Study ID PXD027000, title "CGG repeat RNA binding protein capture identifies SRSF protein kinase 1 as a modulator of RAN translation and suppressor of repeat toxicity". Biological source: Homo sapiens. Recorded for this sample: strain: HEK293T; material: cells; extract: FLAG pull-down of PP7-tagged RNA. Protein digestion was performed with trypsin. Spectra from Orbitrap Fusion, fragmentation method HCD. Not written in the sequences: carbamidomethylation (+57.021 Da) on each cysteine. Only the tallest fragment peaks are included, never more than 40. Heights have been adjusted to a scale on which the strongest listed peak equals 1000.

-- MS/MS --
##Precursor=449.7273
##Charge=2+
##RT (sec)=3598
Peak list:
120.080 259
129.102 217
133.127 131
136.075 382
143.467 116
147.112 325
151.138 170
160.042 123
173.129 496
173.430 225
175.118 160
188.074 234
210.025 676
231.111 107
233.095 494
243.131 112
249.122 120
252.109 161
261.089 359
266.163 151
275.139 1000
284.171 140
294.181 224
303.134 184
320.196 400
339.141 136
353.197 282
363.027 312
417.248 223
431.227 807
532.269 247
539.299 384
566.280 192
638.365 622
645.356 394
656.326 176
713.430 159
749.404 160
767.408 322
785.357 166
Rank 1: MEVSVSDK(+4) - near certain
Mods: a SILAC label on K8
Formula: C36H59[2H]4N9O15S
Error: -1.7 ppm
Share of listed intensity explained: 27%
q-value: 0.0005
From protein: N-acylneuraminate cytidylyltransferase (CMAS, Q8NFW8)
Residues: 343-350
Precursor neutral mass: 897.440 Da
Annotated peaks: 133.127: y1-H2O, 151.138: y1, 233.095: a2, 261.089: b2, 266.163: y2, 353.197: y3, 539.299: y5, 638.365: y6, 749.404: y7-H2O, 767.408: y7